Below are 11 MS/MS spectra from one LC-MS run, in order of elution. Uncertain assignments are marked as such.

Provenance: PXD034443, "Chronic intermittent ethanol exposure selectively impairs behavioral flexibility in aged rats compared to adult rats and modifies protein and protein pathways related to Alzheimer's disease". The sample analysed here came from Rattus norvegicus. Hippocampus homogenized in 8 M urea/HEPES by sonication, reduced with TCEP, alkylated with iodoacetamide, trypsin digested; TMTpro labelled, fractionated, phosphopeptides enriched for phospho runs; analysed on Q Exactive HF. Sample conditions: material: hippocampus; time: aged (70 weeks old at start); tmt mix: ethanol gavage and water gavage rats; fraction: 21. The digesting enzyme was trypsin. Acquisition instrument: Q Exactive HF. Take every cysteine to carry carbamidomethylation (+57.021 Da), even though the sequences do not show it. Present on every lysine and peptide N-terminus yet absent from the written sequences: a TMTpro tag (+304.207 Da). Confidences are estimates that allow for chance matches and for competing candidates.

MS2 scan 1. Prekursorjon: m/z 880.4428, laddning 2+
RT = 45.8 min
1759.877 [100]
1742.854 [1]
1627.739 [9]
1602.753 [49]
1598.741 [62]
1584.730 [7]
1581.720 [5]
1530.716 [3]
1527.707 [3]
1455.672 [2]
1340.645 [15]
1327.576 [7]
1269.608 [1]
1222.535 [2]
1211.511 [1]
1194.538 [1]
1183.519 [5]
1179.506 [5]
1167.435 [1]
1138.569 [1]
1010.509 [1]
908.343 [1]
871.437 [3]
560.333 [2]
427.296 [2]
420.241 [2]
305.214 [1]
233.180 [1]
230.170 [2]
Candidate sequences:
- DAMQYASESK with a sodium ion in place of a proton (+21.982 Da) (unlocalised) (confidence 40%)
Precursor neutral mass: 1758.871 Da
Fragment matches: 1010.509 (y6+) | 1138.569 (y7+) | 1269.608 (y8+) | 1340.645 (y9+) | 420.241 (b1+) | 1222.535 (b8+) | 1194.538 (a8+) | 871.437 (precursor-H2O++) | 1759.877 (precursor+) | 305.214 (intact tag)

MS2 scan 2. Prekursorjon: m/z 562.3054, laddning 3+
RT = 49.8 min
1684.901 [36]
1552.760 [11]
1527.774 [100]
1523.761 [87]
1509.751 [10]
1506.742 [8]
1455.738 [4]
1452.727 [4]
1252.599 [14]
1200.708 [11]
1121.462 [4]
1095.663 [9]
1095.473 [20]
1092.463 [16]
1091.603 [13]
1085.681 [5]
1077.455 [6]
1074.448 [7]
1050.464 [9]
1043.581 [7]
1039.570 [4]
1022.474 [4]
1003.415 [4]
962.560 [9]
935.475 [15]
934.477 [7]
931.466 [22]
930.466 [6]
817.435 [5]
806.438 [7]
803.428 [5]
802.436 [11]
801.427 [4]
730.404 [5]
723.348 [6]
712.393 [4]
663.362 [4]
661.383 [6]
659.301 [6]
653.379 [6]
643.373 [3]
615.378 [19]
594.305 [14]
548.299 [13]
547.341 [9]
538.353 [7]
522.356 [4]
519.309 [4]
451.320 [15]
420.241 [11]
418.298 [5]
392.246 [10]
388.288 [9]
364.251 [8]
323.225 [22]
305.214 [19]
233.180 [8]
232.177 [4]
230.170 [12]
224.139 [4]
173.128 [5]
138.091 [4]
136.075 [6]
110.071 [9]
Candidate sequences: no reliable match
Precursor neutral mass: 1683.894 Da

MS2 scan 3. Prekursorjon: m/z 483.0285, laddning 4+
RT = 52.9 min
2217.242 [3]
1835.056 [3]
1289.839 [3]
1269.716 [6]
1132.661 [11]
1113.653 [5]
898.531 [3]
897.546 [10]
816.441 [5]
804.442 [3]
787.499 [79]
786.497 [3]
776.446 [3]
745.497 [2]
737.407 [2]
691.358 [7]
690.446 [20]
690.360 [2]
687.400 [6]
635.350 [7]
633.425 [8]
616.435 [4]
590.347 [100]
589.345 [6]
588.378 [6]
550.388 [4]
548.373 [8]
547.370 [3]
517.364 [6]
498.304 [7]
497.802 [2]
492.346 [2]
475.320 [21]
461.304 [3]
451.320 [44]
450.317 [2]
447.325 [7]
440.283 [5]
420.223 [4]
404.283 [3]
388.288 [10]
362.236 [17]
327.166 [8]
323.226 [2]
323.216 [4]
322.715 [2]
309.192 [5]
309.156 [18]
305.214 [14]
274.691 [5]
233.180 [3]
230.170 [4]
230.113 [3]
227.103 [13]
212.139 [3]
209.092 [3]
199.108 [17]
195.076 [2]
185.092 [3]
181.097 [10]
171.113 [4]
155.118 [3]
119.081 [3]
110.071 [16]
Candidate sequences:
- GLDPEPTQPGT(-18.01)VK (confidence 90%)
Elemental formula: C74[13C]14H143N17[15N]4O26 | Precursor error: -0.8 ppm | Precursor neutral mass: 1928.085 Da
Fragment matches: 451.320 (y1+) | 550.388 (y2+) | 633.425 (y3+) | 690.446 (y4+) | 787.499 (y5+) | 1113.653 (y8+) | 362.236 (b1+) | 475.320 (b2+) | 590.347 (b3+) | 687.400 (b4+) | 816.441 (b5+) | 897.546 (y6-H2O+) | 898.531 (y6-NH3+) | 447.325 (a2+) | 171.113 (internal PT-CO) | 181.097 (internal PT-H2O) | 199.108 (internal PT) | 209.092 (internal PE-H2O) | 227.103 (internal PE) | 230.113 (internal TQ) | 309.156 (internal PTQ-H2O) | 327.166 (internal PTQ) | 305.214 (intact tag)

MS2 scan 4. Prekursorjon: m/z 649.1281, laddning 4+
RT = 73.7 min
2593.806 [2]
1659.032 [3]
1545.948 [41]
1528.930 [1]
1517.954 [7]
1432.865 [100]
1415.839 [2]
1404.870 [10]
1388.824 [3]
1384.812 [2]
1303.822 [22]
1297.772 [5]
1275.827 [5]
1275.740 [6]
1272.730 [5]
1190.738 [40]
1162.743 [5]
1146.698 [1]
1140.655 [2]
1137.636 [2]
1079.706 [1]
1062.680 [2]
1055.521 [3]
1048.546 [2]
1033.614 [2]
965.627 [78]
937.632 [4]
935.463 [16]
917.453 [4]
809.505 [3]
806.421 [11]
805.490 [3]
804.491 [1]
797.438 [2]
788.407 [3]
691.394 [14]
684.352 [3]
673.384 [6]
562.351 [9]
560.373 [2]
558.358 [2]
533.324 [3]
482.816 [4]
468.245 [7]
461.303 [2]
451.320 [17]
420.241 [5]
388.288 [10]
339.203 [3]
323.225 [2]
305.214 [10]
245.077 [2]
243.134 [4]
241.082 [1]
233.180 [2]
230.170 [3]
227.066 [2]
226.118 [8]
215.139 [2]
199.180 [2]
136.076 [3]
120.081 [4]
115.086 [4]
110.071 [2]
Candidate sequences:
- DIKPQLELIEDEE(-18.01)K (confidence 70%)
- DIKPQLELIEDE(-18.01)EK (confidence 20%)
Same sequence; the site is what is uncertain.
Precursor neutral mass: 2592.483 Da
Fragment matches (top candidate): 451.320 (y1+) | 562.351 (y2+) | 691.394 (y3+) | 806.421 (y4+) | 935.463 (y5+) | 1048.546 (y6+) | 420.241 (b1+) | 533.324 (b2+) | 965.627 (b3+) | 1062.680 (b4+) | 1190.738 (b5+) | 1303.822 (b6+) | 1432.865 (b7+) | 1545.948 (b8+) | 1659.032 (b9+) | 673.384 (y3-H2O+) | 788.407 (y4-H2O+) | 917.453 (y5-H2O+) | 1415.839 (b7-NH3+) | 1528.930 (b8-NH3+) | 937.632 (a3+) | 1162.743 (a5+) | 1275.827 (a6+) | 1404.870 (a7+) | 1517.954 (a8+) | 215.139 (internal LE-CO) | 226.118 (internal PQ) | 227.066 (internal ED-H2O) | 241.082 (internal EE(-18.01)) | 243.134 (internal LE) | 245.077 (internal ED) | 339.203 (internal PQL) | 468.245 (internal PQLE) | 305.214 (intact tag)

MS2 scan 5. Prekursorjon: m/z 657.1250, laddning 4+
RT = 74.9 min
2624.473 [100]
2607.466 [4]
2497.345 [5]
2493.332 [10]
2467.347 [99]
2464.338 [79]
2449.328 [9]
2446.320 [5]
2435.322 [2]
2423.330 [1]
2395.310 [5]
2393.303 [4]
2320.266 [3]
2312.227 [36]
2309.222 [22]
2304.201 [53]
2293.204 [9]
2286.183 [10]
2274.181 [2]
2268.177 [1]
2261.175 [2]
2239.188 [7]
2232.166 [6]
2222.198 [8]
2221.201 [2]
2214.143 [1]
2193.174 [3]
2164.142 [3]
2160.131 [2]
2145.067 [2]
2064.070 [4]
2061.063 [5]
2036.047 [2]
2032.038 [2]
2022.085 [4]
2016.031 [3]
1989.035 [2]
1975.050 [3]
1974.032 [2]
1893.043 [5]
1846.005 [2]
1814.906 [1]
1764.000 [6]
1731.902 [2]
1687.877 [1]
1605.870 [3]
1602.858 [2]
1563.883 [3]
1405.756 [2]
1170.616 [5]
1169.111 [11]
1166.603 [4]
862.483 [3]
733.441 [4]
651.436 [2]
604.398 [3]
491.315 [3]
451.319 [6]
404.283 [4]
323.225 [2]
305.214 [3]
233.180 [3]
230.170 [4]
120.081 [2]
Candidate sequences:
- VSIEETVAKEEESLK + a sodium ion in place of a proton (+21.982 Da) (site open) (confidence 40%)
Precursor neutral mass: 2624.471 Da
Fragment matches: 451.319 (y1+) | 651.436 (y3+) | 1563.883 (y8+) | 1764.000 (y10+) | 1893.043 (y11+) | 2022.085 (y12+) | 2222.198 (y14+) | 404.283 (b1+) | 491.315 (b2+) | 604.398 (b3+) | 733.441 (b4+) | 862.483 (b5+) | 1846.005 (b11+) | 1975.050 (b12+) | 305.214 (intact tag)

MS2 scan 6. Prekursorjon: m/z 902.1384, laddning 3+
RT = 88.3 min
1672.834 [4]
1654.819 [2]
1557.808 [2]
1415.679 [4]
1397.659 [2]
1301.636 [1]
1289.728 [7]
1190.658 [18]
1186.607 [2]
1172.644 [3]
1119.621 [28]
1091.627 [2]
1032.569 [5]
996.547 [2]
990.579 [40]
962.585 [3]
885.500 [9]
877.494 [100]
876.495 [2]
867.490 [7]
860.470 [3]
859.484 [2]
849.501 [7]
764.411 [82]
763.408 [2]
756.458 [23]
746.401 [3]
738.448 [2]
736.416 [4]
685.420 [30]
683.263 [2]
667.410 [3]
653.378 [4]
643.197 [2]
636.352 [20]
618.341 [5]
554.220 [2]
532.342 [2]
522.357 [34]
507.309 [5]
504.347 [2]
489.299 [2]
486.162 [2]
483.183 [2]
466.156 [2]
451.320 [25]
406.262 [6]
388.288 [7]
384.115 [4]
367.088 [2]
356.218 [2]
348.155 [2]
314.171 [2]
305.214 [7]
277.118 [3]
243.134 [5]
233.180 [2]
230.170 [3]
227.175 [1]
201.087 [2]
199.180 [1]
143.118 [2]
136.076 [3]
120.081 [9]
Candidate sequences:
- TTEQLIEAVNN(-17.03)GDFEAYAK (confidence 50%)
- TTEQLIEAVN(-17.03)NGDFEAYAK (confidence 25%)
Same sequence; the site is what is uncertain.
Precursor neutral mass: 2703.393 Da
Fragment matches (top candidate): 451.320 (y1+) | 522.357 (y2+) | 685.420 (y3+) | 756.458 (y4+) | 885.500 (y5+) | 1032.569 (y6+) | 1301.636 (y9+) | 1415.679 (y10+) | 406.262 (b1+) | 507.309 (b2+) | 636.352 (b3+) | 764.411 (b4+) | 877.494 (b5+) | 990.579 (b6+) | 1119.621 (b7+) | 1190.658 (b8+) | 1289.728 (b9+) | 1557.808 (b12+) | 1672.834 (b13+) | 504.347 (y2-H2O+) | 667.410 (y3-H2O+) | 738.448 (y4-H2O+) | 867.490 (y5-H2O+) | 1186.607 (y8-H2O+) | 1397.659 (y10-H2O+) | 489.299 (b2-H2O+) | 618.341 (b3-H2O+) | 746.401 (b4-H2O+) | 859.484 (b5-H2O+) | 860.470 (b5-NH3+) | 1172.644 (b8-H2O+) | 1654.819 (b13-H2O+) | 736.416 (a4+) | 849.501 (a5+) | 962.585 (a6+) | 1091.627 (a7+) | 199.180 (internal LI-CO) | 201.087 (internal EA) | 227.175 (internal LI) | 243.134 (internal IE) | 277.118 (internal FE) | 314.171 (internal IEA) | 348.155 (internal FEA) | 356.218 (internal LIE) | 384.115 (internal NN(-17.03)GD) | 120.081 (imm F) | 136.076 (imm Y) | 305.214 (intact tag)

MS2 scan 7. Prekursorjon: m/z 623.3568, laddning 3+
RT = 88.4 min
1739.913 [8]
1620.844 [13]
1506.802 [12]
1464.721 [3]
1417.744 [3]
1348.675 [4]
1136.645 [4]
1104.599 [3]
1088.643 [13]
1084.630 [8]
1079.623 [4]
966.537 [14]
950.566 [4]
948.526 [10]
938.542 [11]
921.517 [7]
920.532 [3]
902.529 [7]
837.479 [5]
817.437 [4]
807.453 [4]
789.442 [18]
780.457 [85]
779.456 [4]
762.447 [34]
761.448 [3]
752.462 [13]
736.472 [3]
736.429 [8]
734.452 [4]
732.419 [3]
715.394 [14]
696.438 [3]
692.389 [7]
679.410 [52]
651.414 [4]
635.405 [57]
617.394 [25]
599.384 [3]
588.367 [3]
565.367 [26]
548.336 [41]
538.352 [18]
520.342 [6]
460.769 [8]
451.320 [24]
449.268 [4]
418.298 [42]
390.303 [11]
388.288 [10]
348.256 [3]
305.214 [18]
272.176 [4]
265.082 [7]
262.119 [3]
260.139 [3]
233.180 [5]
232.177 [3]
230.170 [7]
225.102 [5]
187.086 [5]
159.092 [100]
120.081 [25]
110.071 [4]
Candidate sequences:
- IFNTWLGD(-18.01)PSK (confidence 85%)
Elemental formula: C76[13C]14H136N16[15N]4O22 | Precursor error: -0.2 ppm | Precursor neutral mass: 1867.049 Da
Fragment matches: 451.320 (y1+) | 538.352 (y2+) | 635.405 (y3+) | 732.419 (y4+) | 789.442 (y5+) | 902.529 (y6+) | 418.298 (b1+) | 565.367 (b2+) | 679.410 (b3+) | 780.457 (b4+) | 966.537 (b5+) | 1079.623 (b6+) | 1136.645 (b7+) | 1417.744 (b10+) | 520.342 (y2-H2O+) | 617.394 (y3-H2O+) | 715.394 (y4-NH3+) | 762.447 (b4-H2O+) | 948.526 (b5-H2O+) | 390.303 (a1+) | 651.414 (a3+) | 752.462 (a4+) | 938.542 (a5+) | 262.119 (internal FN) | 120.081 (imm F) | 159.092 (imm W) | 305.214 (intact tag)

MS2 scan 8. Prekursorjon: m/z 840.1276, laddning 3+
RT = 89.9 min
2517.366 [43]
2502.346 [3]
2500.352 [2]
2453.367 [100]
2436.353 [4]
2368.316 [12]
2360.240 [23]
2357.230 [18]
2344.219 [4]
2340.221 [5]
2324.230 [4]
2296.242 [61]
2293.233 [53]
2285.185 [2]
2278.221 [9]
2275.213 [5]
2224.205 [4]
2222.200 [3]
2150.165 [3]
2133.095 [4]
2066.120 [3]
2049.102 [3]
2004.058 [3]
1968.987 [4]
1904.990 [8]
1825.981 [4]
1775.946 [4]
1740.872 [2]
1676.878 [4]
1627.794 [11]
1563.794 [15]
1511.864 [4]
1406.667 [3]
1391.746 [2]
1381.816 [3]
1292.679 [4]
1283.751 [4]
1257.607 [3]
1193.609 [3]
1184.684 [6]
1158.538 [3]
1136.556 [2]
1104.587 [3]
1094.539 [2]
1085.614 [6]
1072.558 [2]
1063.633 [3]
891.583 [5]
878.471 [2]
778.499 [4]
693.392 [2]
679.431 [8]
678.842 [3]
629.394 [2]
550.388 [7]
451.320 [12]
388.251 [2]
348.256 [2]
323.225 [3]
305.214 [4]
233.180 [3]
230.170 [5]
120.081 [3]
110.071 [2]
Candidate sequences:
- M(+15.99)QINAEEVVVGDLVEVK + a sodium ion in place of a proton (+21.982 Da) (site open) (confidence 40%)
Precursor neutral mass: 2517.361 Da
Fragment matches: 451.320 (y1+) | 550.388 (y2+) | 679.431 (y3+) | 778.499 (y4+) | 891.583 (y5+) | 1063.633 (y7+) | 1511.864 (y11+) | 1825.981 (y14+) | 693.392 (b3+) | 878.471 (b5+) | 1158.538 (b7+) | 1257.607 (b8+) | 1627.794 (b12+) | 1740.872 (b13+) | 1968.987 (b15+) | 2049.102 (y16-H2O+) | 629.394 (b3-CH4SO+) | 1094.539 (b7-CH4SO+) | 1193.609 (b8-CH4SO+) | 1292.679 (b9-CH4SO+) | 1391.746 (b10-CH4SO+) | 1563.794 (b12-CH4SO+) | 1676.878 (b13-CH4SO+) | 1775.946 (b14-CH4SO+) | 1904.990 (b15-CH4SO+) | 2004.058 (b16-CH4SO+) | 305.214 (intact tag)

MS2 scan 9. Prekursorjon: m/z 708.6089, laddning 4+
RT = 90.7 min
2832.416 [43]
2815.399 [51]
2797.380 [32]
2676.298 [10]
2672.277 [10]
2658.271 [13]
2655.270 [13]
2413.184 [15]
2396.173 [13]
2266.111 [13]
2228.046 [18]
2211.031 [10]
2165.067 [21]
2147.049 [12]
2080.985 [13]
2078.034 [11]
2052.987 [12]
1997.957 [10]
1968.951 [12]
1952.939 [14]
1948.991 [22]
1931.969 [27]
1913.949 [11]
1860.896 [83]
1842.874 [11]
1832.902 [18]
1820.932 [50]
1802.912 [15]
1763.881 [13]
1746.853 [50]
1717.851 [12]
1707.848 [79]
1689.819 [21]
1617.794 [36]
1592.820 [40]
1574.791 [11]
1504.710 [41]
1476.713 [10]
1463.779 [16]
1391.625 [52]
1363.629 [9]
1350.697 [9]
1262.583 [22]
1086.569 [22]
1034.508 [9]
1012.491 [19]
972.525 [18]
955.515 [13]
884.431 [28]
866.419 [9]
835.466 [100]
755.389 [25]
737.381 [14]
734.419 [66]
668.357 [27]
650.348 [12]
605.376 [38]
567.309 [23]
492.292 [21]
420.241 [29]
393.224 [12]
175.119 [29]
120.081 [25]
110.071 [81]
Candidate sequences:
- DFTSEQIDEILQNHTEIVFAR and a sodium ion in place of a proton (+21.982 Da), position not fixed by the fragments (confidence 90%)
Precursor neutral mass: 2830.406 Da
Fragment matches: 175.119 (y1+) | 393.224 (y3+) | 492.292 (y4+) | 605.376 (y5+) | 734.419 (y6+) | 835.466 (y7+) | 972.525 (y8+) | 1086.569 (y9+) | 420.241 (b1+) | 567.309 (b2+) | 668.357 (b3+) | 755.389 (b4+) | 884.431 (b5+) | 1012.491 (b6+) | 1262.583 (b8+) | 1391.625 (b9+) | 1504.710 (b10+) | 1617.794 (b11+) | 1689.819 (y14-NH3+) | 1802.912 (y15-NH3+) | 2147.049 (y18-NH3+) | 650.348 (b3-H2O+) | 737.381 (b4-H2O+) | 866.419 (b5-H2O+) | 1842.874 (b13-NH3+) | 2080.985 (b15-NH3+) | 1363.629 (a9+) | 1476.713 (a10+) | 110.071 (imm H) | 120.081 (imm F)

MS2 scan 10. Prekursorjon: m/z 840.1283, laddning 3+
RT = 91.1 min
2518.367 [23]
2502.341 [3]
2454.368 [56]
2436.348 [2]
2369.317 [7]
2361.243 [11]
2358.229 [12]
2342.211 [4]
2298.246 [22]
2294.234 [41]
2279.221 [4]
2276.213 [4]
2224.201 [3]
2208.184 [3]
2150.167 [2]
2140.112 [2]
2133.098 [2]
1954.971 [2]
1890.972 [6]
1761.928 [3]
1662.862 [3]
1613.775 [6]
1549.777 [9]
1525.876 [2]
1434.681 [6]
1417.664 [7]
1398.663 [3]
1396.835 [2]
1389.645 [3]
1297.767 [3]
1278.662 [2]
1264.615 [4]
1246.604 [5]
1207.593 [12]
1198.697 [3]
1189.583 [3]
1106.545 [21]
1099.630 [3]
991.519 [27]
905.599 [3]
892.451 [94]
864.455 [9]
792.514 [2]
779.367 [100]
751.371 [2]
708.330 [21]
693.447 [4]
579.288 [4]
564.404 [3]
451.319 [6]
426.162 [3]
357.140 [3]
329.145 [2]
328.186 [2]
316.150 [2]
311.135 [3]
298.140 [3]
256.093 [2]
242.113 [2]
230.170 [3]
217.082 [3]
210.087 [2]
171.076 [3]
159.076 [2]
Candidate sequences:
- M(+15.99)QVNAEEVVVGDLVEIK + a sodium ion in place of a proton (+21.982 Da) (site open) (confidence 40%)
Precursor neutral mass: 2517.363 Da
Fragment matches: 451.319 (y1+) | 564.404 (y2+) | 693.447 (y3+) | 792.514 (y4+) | 905.599 (y5+) | 1099.630 (y7+) | 1198.697 (y8+) | 1297.767 (y9+) | 1396.835 (y10+) | 1525.876 (y11+) | 864.455 (b5+) | 1613.775 (b12+) | 1954.971 (b15+) | 1549.777 (b12-CH4SO+) | 1662.862 (b13-CH4SO+) | 1761.928 (b14-CH4SO+) | 1890.972 (b15-CH4SO+) | 2518.367 (precursor+)

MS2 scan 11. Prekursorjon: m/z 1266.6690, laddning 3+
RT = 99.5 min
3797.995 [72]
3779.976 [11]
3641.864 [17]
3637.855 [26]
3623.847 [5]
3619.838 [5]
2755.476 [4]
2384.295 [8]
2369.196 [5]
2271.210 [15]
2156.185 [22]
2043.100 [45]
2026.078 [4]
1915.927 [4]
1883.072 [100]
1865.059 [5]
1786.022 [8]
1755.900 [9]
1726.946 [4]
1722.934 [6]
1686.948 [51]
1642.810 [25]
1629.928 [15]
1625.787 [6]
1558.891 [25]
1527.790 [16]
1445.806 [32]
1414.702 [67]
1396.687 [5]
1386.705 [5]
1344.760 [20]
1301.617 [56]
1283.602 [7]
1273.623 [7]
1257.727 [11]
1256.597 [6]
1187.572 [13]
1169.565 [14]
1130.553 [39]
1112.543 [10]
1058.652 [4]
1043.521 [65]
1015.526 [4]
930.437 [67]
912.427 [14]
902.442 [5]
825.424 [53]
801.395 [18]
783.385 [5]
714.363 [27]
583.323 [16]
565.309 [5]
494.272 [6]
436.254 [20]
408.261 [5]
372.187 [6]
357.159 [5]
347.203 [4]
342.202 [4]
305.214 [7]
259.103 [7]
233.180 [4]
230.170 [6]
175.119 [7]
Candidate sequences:
- MFMSELSGNIIDICPVGALTSKPYAFTAR (confidence 99%)
Elemental formula: C158[13C]14H275N37[15N]4O48S3 | Precursor error: +0.0 ppm | Precursor neutral mass: 3796.985 Da
Fragment matches: 175.119 (y1+) | 347.203 (y3+) | 494.272 (y4+) | 565.309 (y5+) | 825.424 (y7+) | 1257.727 (y8+) | 1344.760 (y9+) | 1445.806 (y10+) | 1558.891 (y11+) | 1629.928 (y12+) | 1686.948 (y13+) | 1786.022 (y14+) | 1883.072 (y15+) | 2043.100 (y16+) | 2156.185 (y17+) | 2271.210 (y18+) | 2384.295 (y19+) | 2755.476 (y23+) | 436.254 (b1+) | 583.323 (b2+) | 714.363 (b3+) | 801.395 (b4+) | 930.437 (b5+) | 1043.521 (b6+) | 1130.553 (b7+) | 1187.572 (b8+) | 1301.617 (b9+) | 1414.702 (b10+) | 1527.790 (b11+) | 1642.810 (b12+) | 1755.900 (b13+) | 1915.927 (b14+) | 1865.059 (y15-H2O+) | 2026.078 (y16-NH3+) | 783.385 (b4-H2O+) | 912.427 (b5-H2O+) | 1112.543 (b7-H2O+) | 1169.565 (b8-H2O+) | 1283.602 (b9-H2O+) | 1396.687 (b10-H2O+) | 1625.787 (b12-NH3+) | 408.261 (a1+) | 902.442 (a5+) | 1015.526 (a6+) | 1273.623 (a9+) | 1386.705 (a10+) | 3797.995 (precursor+) | 259.103 (internal SGN) | 342.202 (internal IID) | 357.159 (internal CPV) | 372.187 (internal LSGN) | 305.214 (intact tag)